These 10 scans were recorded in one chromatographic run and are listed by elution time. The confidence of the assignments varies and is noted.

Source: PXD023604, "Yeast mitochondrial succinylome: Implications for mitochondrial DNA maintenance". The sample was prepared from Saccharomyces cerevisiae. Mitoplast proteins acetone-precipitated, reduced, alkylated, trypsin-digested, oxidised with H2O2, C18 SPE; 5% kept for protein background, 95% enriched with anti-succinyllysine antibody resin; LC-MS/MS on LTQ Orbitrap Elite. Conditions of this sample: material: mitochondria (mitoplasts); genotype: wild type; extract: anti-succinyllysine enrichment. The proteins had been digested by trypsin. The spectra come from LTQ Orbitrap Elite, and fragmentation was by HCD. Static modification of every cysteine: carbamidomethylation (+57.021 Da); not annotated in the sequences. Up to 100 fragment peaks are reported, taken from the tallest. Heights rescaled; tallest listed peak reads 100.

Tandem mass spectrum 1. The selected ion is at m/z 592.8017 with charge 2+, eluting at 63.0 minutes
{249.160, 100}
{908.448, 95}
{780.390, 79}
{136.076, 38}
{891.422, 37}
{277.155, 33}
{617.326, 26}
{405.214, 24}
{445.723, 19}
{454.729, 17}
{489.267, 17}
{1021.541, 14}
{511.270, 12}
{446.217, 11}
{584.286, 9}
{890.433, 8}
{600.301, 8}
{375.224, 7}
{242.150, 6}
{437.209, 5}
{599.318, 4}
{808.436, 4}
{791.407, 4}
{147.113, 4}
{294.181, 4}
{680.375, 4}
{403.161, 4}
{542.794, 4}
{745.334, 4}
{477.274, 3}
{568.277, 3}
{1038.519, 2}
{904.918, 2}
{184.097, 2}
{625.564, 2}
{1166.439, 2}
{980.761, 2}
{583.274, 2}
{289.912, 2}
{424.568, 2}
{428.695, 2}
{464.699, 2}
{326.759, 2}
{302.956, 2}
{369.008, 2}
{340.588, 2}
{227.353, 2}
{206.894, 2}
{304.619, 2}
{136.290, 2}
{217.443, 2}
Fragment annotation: 147.113 y1, 294.181 y2, 780.390 y6, 908.448 y7, 454.729 y7^2+, 277.155 b2, 405.214 b3, 891.422 b7, 446.217 b7^2+, 890.433 y7-18, 445.723 y7-18^2+, 437.209 b7-18^2+, 249.160 a2, 584.286 precursor-17^2+, 136.076 immonium Y
Proposed peptide: LYQNKEDFK
Confidence: less likely
Next best: none close

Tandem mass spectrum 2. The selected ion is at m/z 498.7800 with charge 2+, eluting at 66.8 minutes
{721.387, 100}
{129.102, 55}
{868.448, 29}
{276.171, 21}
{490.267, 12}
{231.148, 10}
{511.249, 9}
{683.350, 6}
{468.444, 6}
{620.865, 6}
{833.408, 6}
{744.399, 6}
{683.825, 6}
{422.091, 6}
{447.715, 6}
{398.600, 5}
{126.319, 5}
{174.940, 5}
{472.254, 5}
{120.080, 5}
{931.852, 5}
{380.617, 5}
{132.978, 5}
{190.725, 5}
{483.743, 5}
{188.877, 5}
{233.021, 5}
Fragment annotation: 511.249 y4, 721.387 y6, 868.448 y7, 276.171 b2, 129.102 y1-18, 833.408 b7-17, 490.267 precursor-17^2+, 472.254 int. FPLN, 120.080 immonium F
Proposed peptide: KFPLNYSK
Confidence: more likely than not
Next best: none close

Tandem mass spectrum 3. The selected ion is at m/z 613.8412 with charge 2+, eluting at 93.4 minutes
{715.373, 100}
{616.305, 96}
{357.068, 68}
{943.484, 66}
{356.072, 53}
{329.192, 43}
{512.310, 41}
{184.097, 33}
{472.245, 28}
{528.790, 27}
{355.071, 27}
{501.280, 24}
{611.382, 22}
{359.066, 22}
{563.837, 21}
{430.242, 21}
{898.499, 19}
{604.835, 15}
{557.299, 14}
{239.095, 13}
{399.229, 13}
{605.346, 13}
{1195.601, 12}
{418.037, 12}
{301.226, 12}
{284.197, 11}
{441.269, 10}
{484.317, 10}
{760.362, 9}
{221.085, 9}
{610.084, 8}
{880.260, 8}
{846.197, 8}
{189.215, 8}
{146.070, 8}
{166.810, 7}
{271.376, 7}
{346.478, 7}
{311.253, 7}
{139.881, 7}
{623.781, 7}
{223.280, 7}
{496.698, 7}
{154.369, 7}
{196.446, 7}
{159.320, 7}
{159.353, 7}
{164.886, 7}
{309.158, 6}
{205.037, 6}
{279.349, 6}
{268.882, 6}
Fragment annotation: no assignments
Proposed peptide: no reliable match

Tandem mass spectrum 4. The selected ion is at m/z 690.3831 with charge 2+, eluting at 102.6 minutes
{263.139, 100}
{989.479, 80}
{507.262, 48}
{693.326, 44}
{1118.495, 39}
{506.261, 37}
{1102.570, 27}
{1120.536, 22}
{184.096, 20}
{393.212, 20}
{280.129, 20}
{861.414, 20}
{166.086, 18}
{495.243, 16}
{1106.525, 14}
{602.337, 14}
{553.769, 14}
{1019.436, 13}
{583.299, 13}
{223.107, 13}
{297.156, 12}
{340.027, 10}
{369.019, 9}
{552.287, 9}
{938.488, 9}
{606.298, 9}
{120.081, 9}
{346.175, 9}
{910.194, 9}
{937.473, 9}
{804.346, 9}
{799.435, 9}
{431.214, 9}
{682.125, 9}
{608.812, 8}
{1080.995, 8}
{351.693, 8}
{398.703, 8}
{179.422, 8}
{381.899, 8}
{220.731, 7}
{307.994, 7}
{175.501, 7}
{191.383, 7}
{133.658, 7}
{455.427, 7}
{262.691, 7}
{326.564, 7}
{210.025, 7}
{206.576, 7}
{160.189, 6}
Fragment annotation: no assignments
Proposed peptide: not identified

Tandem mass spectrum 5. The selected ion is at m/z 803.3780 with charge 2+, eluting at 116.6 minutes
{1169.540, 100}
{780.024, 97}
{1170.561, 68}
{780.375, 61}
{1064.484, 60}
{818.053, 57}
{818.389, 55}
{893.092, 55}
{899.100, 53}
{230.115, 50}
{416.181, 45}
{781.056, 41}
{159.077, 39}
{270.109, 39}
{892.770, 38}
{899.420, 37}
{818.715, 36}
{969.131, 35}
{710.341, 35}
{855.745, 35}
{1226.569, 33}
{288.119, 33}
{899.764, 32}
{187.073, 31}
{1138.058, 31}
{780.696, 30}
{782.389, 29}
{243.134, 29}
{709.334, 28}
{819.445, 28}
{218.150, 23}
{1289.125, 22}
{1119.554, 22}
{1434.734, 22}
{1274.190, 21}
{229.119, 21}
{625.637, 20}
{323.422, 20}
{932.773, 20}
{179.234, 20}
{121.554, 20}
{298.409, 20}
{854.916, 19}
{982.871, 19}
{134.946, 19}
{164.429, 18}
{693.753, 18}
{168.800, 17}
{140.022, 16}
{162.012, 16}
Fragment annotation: no assignments
Proposed peptide: unidentified

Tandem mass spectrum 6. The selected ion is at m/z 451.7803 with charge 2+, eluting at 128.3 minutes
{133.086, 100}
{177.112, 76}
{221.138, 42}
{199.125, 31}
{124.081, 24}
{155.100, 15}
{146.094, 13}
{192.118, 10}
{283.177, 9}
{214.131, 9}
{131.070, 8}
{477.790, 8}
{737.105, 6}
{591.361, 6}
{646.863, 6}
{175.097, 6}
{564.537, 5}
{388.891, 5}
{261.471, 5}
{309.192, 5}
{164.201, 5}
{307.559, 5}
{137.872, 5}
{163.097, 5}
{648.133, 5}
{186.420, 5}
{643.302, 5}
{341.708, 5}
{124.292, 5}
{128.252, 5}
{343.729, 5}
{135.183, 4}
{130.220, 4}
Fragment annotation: no assignments
Proposed peptide: no reliable match

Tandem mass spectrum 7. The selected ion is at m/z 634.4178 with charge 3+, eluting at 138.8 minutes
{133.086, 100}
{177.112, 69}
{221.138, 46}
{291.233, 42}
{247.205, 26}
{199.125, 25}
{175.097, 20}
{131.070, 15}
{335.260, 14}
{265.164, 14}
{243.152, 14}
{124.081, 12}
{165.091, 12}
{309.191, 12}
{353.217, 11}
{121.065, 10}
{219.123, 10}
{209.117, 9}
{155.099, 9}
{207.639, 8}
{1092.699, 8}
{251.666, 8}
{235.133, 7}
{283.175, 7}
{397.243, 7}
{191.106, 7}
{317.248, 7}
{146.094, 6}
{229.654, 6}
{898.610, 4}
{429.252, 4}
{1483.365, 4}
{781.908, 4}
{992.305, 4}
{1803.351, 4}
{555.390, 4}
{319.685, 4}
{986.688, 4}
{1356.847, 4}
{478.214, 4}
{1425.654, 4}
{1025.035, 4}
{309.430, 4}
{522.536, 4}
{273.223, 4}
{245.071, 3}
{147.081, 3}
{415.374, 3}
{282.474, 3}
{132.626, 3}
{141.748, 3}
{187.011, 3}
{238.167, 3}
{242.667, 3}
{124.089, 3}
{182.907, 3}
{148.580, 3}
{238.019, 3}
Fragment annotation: no assignments
Proposed peptide: unknown

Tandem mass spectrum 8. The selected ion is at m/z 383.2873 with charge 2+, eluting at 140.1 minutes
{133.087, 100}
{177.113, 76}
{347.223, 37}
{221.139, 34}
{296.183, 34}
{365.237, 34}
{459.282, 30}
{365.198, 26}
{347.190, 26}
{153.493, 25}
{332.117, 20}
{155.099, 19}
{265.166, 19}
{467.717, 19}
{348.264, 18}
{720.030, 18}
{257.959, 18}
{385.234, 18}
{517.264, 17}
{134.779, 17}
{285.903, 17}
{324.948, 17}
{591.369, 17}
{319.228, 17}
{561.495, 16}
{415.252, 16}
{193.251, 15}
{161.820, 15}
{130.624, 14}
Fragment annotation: no assignments
Proposed peptide: not identified

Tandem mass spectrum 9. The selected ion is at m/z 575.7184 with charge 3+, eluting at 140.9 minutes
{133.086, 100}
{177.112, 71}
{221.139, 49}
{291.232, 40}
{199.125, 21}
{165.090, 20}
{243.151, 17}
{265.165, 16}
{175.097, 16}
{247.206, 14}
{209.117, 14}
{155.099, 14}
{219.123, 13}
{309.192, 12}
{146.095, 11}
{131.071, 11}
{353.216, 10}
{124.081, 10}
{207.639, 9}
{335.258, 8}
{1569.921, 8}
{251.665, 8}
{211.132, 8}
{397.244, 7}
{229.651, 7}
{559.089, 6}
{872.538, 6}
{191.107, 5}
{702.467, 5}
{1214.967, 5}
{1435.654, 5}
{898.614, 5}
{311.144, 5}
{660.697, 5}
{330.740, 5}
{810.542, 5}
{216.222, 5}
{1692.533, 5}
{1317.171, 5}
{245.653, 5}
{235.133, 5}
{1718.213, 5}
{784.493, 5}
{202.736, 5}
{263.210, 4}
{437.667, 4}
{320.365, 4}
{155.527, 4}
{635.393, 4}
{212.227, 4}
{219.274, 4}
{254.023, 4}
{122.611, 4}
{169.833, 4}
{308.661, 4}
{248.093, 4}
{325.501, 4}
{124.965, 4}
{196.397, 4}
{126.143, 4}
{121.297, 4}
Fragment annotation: no assignments
Proposed peptide: no peptide assigned

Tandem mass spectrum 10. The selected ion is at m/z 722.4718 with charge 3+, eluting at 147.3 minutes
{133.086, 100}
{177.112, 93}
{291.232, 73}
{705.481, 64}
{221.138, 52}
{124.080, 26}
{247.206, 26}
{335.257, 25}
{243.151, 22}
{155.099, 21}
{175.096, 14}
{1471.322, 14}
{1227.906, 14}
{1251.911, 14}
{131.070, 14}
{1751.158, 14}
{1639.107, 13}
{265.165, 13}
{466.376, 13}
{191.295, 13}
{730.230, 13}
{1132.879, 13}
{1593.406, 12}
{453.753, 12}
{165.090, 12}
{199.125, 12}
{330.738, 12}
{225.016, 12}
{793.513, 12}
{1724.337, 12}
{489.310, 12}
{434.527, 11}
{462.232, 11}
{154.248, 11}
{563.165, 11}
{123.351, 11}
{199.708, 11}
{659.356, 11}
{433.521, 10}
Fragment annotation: no assignments
Proposed peptide: no reliable match